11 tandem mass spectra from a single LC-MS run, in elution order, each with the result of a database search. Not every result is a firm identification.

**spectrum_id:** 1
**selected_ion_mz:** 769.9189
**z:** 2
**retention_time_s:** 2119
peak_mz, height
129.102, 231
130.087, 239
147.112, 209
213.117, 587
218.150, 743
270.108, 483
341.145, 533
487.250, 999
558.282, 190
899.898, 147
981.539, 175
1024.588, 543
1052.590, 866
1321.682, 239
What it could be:
1) RLNQEQVLAPGDAK - 90%
Fragment matches: [(487.250, "y5"), (1052.590, "b9"), (218.150, "y2"), (1024.588, "a9"), (341.145, "int. APGD"), (270.108, "int. PGD"), (1321.682, "b12"), (130.087, "y1-NH3"), (129.102, "y1-H2O"), (147.112, "y1"), (558.282, "y6"), (981.539, "b8")]

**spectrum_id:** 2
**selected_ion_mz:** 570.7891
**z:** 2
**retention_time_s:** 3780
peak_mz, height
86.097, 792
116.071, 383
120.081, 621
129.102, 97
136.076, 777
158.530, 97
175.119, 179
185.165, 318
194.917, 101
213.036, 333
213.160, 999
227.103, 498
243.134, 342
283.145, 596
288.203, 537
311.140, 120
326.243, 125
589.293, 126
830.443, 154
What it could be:
1) YFAAVGEDIR - 90%
Fragment matches: [(86.097, "imm. L/I"), (136.076, "imm. Y"), (120.081, "imm. F"), (283.145, "a2"), (288.203, "y2"), (175.119, "y1"), (830.443, "y8"), (589.293, "y5"), (311.140, "b2")]

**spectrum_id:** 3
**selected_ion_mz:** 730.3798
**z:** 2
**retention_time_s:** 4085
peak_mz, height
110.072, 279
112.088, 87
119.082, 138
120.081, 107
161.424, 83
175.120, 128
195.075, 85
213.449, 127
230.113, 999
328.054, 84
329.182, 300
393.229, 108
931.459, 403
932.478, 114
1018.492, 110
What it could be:
1) TQVLSPASPADFAR - 90%
Fragment matches: [(230.113, "b2"), (931.459, "y9"), (329.182, "b3"), (175.120, "y1"), (1018.492, "y10"), (393.229, "y3"), (120.081, "imm. F"), (112.088, "imm. R-NH3")]

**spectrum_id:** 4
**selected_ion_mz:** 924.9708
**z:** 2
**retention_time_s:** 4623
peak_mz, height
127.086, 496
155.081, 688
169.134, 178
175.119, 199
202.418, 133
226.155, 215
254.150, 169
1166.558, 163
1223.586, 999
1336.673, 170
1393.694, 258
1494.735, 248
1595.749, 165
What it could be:
1) GPVTTGLGYEEAGVTLER - 90%
Fragment matches: [(1223.586, "y11"), (155.081, "b2"), (127.086, "a2"), (1393.694, "y13"), (1494.735, "y14"), (226.155, "a3"), (175.119, "y1"), (1336.673, "y12"), (254.150, "b3"), (1166.558, "y10")]

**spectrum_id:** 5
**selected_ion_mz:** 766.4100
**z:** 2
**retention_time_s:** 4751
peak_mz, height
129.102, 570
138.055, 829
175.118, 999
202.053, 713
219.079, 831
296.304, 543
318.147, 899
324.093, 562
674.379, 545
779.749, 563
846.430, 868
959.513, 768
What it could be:
1) AM(+15.99)VAALLGDTPSTLR - 90%
Fragment matches: [(175.118, "y1"), (318.147, "b3"), (846.430, "y8"), (219.079, "b2"), (959.513, "y9"), (674.379, "y6")]

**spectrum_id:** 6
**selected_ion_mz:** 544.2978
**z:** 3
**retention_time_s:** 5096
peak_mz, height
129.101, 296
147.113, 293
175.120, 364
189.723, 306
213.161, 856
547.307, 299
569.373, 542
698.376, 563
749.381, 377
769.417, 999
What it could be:
1) VLRAEEAIAMIASEK - 90%
Fragment matches: [(769.417, "b7"), (213.161, "b2"), (698.376, "b6"), (749.381, "y7"), (547.307, "y5"), (129.101, "y1-H2O"), (147.113, "y1")]

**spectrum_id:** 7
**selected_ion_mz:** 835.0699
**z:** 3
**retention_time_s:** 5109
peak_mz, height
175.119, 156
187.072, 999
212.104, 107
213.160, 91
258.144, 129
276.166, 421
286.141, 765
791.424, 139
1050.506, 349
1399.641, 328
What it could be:
1) GEVLGSFALTEPDHGSDSVSLETR - 90%
Fragment matches: [(187.072, "b2"), (286.141, "b3"), (276.166, "y2"), (1050.506, "y10"), (1399.641, "y13"), (175.119, "y1"), (791.424, "y7"), (258.144, "a3"), (213.160, "int. VL")]

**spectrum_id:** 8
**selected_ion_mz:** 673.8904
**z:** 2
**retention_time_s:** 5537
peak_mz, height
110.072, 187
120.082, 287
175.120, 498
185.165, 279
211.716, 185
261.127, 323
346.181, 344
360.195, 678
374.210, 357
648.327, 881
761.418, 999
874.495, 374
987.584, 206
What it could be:
1) VLM(+15.99)LLLGESSIR - 90%
Fragment matches: [(761.418, "y7"), (648.327, "y6"), (360.195, "b3"), (175.120, "y1"), (874.495, "y8"), (374.210, "int. LM(+15.99)L"), (261.127, "int. LM(+15.99)"), (185.165, "a2"), (987.584, "y9")]

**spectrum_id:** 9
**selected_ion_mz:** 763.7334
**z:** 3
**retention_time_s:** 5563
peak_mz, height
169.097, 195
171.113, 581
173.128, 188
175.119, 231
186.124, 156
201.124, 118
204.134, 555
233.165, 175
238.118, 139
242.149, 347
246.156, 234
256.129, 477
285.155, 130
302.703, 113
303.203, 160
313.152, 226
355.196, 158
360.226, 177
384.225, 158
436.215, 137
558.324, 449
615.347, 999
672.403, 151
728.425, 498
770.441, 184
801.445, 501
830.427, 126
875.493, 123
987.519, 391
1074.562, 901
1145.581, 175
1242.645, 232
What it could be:
1) AGISDPDRPTGSFLFLGPTGVGK - 90%
Fragment matches: [(615.347, "y7"), (204.134, "y2"), (728.425, "y8"), (256.129, "int. PTG"), (558.324, "y6"), (242.149, "b3"), (313.152, "int. GPTG"), (360.226, "y4"), (303.203, "y3"), (355.196, "int. PTGV"), (186.124, "y2-H2O"), (238.118, "int. PTG-H2O"), (875.493, "y9")]

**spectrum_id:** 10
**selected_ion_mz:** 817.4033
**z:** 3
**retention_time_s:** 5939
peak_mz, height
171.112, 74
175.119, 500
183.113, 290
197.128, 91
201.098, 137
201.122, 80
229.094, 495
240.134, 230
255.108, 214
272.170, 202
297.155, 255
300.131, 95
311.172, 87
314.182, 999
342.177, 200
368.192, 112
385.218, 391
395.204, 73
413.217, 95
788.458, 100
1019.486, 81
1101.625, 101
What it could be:
1) GGGGLAGQSDDDYRALEQSLTALR - 90%
Fragment matches: [(314.182, "a5"), (175.119, "y1"), (229.094, "b4"), (385.218, "a6"), (342.177, "b5"), (201.098, "a4"), (1101.625, "y10"), (788.458, "y7"), (413.217, "b6"), (1019.486, "y18++"), (395.204, "b6-H2O")]

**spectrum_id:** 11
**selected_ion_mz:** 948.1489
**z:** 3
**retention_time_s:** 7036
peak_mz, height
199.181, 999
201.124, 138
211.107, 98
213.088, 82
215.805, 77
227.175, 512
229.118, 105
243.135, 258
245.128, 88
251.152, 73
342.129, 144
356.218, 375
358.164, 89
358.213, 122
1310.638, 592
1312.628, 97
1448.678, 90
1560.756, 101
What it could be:
1) LIEVEPDEPFILHPGEFALGSTFER - 60%
2) none of these - 40%
Fragment matches: [(199.181, "a2"), (1310.638, "y12"), (227.175, "b2"), (356.218, "b3"), (243.135, "int. IE"), (342.129, "int. EPD"), (201.124, "int. EV-CO"), (358.213, "int. PFI"), (229.118, "int. EV"), (1560.756, "y14"), (211.107, "int. EV-H2O"), (245.128, "int. PF"), (213.088, "int. PD"), (251.152, "int. LH")]

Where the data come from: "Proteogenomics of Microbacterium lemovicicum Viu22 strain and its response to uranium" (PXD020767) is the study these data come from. The analysed material came from Microbacterium sp. LEw-1055. Sample details: strain: Viu22. Cleavage enzyme: trypsin. Spectra were acquired on Q Exactive HF.